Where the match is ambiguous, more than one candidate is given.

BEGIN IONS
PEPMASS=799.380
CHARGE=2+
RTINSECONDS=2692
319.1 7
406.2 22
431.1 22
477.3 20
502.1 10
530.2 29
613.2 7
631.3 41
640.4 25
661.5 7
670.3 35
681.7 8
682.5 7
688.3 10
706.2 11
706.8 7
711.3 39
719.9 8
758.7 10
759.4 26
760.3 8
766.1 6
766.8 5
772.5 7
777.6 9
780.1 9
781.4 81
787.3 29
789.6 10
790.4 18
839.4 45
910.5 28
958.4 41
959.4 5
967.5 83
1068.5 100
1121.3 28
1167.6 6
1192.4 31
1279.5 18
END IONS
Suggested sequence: (fo)-MVGDVTGAQAYASTAK
P(correct): 90%
Calculated monoisotopic mass: 1596.7454 Da | Cleavages seen: 11 of 15
Labelled peaks: 319.1 -> y3+ | 406.2 -> y4+ | 477.3 -> y5+ | 640.4 -> y6+ | 711.3 -> y7+ | 839.4 -> y8+ | 910.5 -> y9+ | 967.5 -> y10+ | 1068.5 -> y11+ | 1167.6 -> y12+ | 719.9 -> y15++ | 431.1 -> b4+ | 530.2 -> b5+ | 631.3 -> b6+ | 688.3 -> b7+ | 759.4 -> b8+ | 958.4 -> b10+ | 1192.4 -> b12+ | 1279.5 -> b13+ | 661.5 -> y14-H2O++ | 613.2 -> b6-H2O+ | 502.1 -> a5+ | 670.3 -> b7-H2O+ or y14++ | 790.4 -> precursor-H2O++ | 760.3 -> b8+ isotope | 959.4 -> b10+ isotope

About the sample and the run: Taxon: Homo sapiens. Sample conditions: strain: JVM-3; material: cells; treatment: Siglec-7-Fc bait; extract: streptavidin pull-down of proximity-biotinylated proteins. Digestion of the proteins employed trypsin. Data were collected with CID fragmentation on LTQ Orbitrap Elite. Fragment tolerance: 0.5 m/z.